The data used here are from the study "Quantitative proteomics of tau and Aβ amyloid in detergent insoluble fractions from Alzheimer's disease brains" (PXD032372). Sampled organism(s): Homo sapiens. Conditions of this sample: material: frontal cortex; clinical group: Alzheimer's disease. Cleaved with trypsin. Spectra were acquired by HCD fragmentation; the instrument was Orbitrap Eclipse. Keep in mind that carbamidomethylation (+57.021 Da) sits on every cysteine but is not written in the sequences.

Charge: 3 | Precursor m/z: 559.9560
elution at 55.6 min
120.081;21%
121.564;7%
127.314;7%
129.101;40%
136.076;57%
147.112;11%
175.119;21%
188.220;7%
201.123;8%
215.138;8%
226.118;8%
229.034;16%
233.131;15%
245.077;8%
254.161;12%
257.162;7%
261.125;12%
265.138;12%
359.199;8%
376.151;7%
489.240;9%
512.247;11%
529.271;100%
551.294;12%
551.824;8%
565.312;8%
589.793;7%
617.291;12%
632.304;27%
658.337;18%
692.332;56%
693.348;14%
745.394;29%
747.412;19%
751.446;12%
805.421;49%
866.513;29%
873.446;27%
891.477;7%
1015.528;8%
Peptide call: AGKPYDLQIYPQER (99%)
Monoisotopic mass: 1676.8522 Da | Backbone bonds with an ion: 7 of 13 | Precursor neutral mass: 1676.846 Da | Stretches of unproven order: A1-K3, P4-D6, P11-E13
Marked peaks:
529.271 y4
136.076 Y immonium
692.332 y5
805.421 y6
745.394 b7
632.304 b6
873.446 b8
120.081 b3-18(2+)
175.119 y1
233.131 int(PY-28)
261.125 int(PY)
265.138 y4(2+)
617.291 int(PYDLQ)
512.247 y4-17
226.118 int(PQ)
376.151 int(PYD)
257.162 b3